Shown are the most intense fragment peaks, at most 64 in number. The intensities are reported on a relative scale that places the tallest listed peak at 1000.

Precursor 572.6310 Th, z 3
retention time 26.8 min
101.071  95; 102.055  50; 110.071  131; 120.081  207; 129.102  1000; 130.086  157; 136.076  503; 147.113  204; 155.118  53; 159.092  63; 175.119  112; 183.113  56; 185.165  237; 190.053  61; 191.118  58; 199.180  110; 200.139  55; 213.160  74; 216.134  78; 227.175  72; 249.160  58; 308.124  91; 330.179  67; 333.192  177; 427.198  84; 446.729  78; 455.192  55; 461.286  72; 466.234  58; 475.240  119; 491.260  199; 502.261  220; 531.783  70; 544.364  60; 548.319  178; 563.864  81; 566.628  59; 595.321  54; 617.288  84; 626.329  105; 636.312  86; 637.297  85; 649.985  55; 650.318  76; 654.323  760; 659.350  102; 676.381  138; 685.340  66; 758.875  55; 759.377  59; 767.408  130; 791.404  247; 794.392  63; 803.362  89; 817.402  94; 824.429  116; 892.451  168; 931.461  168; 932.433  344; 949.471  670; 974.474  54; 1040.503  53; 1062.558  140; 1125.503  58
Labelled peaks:
| m/z | ion |
|---|---|
| 147.113 | y1 |
| 333.192 | y2 |
| 461.286 | y3 |
| 548.319 | y4 |
| 676.381 | y5 |
| 791.404 | y6 |
| 892.451 | y7 |
| 446.729 | y7 2+ |
| 949.471 | y8 |
| 475.240 | y8 2+ |
| 1062.558 | y9 |
| 531.783 | y9 2+ |
| 685.340 | y12 2+ |
| 758.875 | y13 2+ |
| 794.392 | y14 2+ |
| 200.139 | b2 |
| 491.260 | b5 |
| 654.323 | b6 |
| 767.408 | b7 |
| 824.429 | b8 |
| 1040.503 | b10 |
| 129.102 | y1-H2O |
| 130.086 | y1-NH3 |
| 659.350 | y5-NH3 |
| 931.461 | y8-H2O |
| 466.234 | y8-H2O 2+ |
| 183.113 | b2-NH3 |
| 330.179 | b3-NH3 |
| 636.312 | b6-H2O |
| 637.297 | b6-NH3 |
| 626.329 | a6 |
| 566.628 | parent-H2O 3+ |
| 216.134 | SK internal |
| 308.124 | SGY internal |
| 455.192 | FSGY internal |
| 101.071 | Imm-Q |
| 120.081 | Imm-F |
| 136.076 | Imm-Y |
| 159.092 | Imm-W |
| 759.377 | y13 2+ isotope |
Best match: KAFSGYLGTDQSKWK 99%
Explained intensity: 74%
Bonds covered: 13 of 14
Protein: S-formylglutathione hydrolase (ESD, P10768)
Protein positions: 186-200
Taxon: Homo sapiens
Precursor neutral mass: 1714.871 Da

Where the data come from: The specimen is from Homo sapiens. The proteins had been digested by trypsin. Instrument: Q Exactive; fragmentation: HCD.